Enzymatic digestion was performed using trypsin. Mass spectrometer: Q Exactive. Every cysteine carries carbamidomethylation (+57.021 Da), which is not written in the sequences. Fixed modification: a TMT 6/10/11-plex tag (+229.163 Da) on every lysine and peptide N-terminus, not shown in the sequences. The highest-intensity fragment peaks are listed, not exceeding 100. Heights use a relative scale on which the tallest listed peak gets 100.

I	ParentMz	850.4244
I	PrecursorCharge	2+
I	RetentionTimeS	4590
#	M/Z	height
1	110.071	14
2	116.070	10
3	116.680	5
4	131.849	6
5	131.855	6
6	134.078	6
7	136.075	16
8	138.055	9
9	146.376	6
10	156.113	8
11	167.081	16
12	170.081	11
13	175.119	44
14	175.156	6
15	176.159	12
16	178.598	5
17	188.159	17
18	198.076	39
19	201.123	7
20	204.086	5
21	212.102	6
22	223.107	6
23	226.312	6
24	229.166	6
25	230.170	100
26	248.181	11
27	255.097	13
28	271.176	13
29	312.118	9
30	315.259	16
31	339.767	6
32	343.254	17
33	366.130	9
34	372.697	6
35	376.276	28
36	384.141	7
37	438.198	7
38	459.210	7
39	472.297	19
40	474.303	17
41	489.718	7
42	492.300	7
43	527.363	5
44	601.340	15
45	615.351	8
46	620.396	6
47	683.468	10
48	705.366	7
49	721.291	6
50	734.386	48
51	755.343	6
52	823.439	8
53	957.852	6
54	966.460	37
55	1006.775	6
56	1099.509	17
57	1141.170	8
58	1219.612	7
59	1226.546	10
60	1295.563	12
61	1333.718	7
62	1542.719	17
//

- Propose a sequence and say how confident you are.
  LEESYDMESVLR
Confidence in the match: very high

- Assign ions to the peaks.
  136.075 → immonium Y
175.119 → y1
230.170 → intact tag
271.176 → y2-NH3
315.259 → a1
343.254 → b1
366.130 → internal SYD
472.297 → b2
474.303 → y4
601.340 → b3
734.386 → y6
966.460 → b6
1099.509 → y9
1226.546 → b8
1295.563 → b9-H2O

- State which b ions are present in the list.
  b1, b2, b3, b6 and b8.